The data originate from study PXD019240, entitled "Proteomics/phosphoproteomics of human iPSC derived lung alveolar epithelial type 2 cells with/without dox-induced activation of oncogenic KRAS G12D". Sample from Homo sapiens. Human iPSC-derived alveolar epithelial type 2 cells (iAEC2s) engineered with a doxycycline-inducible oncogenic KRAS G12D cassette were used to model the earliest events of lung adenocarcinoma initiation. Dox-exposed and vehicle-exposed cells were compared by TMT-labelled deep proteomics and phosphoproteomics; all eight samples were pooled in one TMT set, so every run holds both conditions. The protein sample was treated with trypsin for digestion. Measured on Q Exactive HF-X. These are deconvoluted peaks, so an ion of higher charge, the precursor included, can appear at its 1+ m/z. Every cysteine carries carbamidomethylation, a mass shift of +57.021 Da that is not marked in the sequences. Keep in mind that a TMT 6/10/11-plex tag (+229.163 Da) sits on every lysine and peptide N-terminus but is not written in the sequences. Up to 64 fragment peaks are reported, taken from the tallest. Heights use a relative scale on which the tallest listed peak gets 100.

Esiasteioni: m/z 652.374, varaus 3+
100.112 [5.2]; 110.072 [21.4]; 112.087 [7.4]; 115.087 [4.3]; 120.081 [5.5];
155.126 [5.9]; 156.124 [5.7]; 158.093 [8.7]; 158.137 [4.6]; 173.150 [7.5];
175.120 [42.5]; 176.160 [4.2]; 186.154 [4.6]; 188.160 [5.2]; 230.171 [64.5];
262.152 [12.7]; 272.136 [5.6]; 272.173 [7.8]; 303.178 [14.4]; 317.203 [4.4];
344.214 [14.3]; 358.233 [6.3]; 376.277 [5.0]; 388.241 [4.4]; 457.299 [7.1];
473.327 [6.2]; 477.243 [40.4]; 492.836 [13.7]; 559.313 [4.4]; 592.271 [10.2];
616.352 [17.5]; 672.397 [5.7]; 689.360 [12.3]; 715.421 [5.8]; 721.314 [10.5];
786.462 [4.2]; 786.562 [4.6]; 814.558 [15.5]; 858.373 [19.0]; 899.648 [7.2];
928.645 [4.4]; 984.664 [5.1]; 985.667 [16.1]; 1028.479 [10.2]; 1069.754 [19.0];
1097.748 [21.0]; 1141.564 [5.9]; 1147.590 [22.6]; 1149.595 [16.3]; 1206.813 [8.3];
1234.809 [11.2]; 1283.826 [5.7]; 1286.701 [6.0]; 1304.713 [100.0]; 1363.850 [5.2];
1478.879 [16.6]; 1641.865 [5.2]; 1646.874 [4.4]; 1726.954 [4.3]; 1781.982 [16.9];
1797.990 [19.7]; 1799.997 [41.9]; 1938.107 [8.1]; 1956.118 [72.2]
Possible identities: {"NLKLGIHEDSTNR": "confident"}
Calculated mass: 1954.1002 Da
Bonds covered: 10 of 12
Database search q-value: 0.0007
Organism: Homo sapiens
Precursor neutral mass: 1954.100 Da
What each peak is:
- y1, 175.120
- y4, 477.243
- y5, 592.271
- y6, 721.314
- y7, 858.373
- y9, 1028.479
- y10, 1141.564
- b1, 344.214
- b2, 457.299
- b3, 814.558
- b5, 984.664
- b5++, 492.836
- b6, 1097.748
- b7, 1234.809
- b8, 1363.850
- b9, 1478.879
- y1-NH3, 158.093
- y2-NH3, 272.136
- a3, 786.562
- a6, 1069.754
- a7, 1206.813
- immonium H, 110.072
- immonium R-NH3, 112.087
- tag ion, 230.171